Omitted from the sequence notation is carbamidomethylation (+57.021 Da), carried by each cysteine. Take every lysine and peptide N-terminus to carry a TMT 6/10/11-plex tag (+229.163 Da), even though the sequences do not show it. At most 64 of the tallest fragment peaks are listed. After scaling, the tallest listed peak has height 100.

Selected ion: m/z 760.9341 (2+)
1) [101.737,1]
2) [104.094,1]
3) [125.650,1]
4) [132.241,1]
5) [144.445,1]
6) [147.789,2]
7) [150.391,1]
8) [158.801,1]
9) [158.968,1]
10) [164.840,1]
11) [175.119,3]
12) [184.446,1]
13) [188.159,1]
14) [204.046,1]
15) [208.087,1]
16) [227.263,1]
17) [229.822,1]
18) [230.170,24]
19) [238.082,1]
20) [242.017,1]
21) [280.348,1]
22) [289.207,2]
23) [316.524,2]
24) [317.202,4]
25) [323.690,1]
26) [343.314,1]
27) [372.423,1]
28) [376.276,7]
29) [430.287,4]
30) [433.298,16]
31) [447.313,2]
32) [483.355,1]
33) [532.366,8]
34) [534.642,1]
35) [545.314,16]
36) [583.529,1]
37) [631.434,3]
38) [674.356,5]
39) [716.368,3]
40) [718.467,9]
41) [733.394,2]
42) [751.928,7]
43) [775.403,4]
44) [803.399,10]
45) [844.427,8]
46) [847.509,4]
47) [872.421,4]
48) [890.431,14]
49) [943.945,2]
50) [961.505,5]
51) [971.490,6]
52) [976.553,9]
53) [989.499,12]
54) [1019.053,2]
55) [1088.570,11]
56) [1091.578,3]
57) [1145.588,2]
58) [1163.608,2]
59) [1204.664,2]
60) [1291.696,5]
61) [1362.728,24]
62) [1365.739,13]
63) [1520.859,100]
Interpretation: SLDEESVVGK
Confidence in the match: 99%
Chemical formula: C60[13C]8H115N13[15N]2O23 | Theoretical neutral mass: 1519.8499 Da | Explained intensity: 75% | Bond coverage: 9 of 9 | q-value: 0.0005 | Protein match: Phospholipid scramblase 1 (Plscr1, Q9JJ00) | Precursor neutral mass: 1519.854 Da | Residues the ladder does not order: none
Annotated peaks:
1) [101.737,1] (unassigned)
2) [104.094,1] (unassigned)
3) [125.650,1] (unassigned)
4) [132.241,1] (unassigned)
5) [144.445,1] (unassigned)
6) [147.789,2] (unassigned)
7) [150.391,1] (unassigned)
8) [158.801,1] (unassigned)
9) [158.968,1] (unassigned)
10) [164.840,1] (unassigned)
11) [175.119,3] (unassigned)
12) [184.446,1] (unassigned)
13) [188.159,1] (unassigned)
14) [204.046,1] (unassigned)
15) [208.087,1] (unassigned)
16) [227.263,1] (unassigned)
17) [229.822,1] (unassigned)
18) [230.170,24] (whole tag)
19) [238.082,1] (unassigned)
20) [242.017,1] (unassigned)
21) [280.348,1] (unassigned)
22) [289.207,2] (a1+)
23) [316.524,2] (unassigned)
24) [317.202,4] (b1+)
25) [323.690,1] (unassigned)
26) [343.314,1] (unassigned)
27) [372.423,1] (unassigned)
28) [376.276,7] (y1+)
29) [430.287,4] (b2+)
30) [433.298,16] (y2+)
31) [447.313,2] (unassigned)
32) [483.355,1] (unassigned)
33) [532.366,8] (y3+)
34) [534.642,1] (unassigned)
35) [545.314,16] (b3+)
36) [583.529,1] (unassigned)
37) [631.434,3] (y4+)
38) [674.356,5] (b4+)
39) [716.368,3] (unassigned)
40) [718.467,9] (y5+)
41) [733.394,2] (unassigned)
42) [751.928,7] (precursor-H2O++)
43) [775.403,4] (a5+)
44) [803.399,10] (b5+)
45) [844.427,8] (unassigned)
46) [847.509,4] (y6+)
47) [872.421,4] (b6-H2O+)
48) [890.431,14] (b6+)
49) [943.945,2] (unassigned)
50) [961.505,5] (a7+)
51) [971.490,6] (b7-H2O+)
52) [976.553,9] (y7+)
53) [989.499,12] (b7+)
54) [1019.053,2] (unassigned)
55) [1088.570,11] (b8+)
56) [1091.578,3] (y8+)
57) [1145.588,2] (b9+)
58) [1163.608,2] (unassigned)
59) [1204.664,2] (y9+)
60) [1291.696,5] (unassigned)
61) [1362.728,24] (unassigned)
62) [1365.739,13] (unassigned)
63) [1520.859,100] (precursor+)

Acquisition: Material from Mus musculus was analysed. Sample details: strain: C57BL/6J background; material: liver; tmt channels: wild type and ob/ob mouse livers. Proteolysis: trypsin. Acquired on Orbitrap Fusion Lumos. Fragment peaks have been charge-reduced to 1+ wherever their charge could be determined.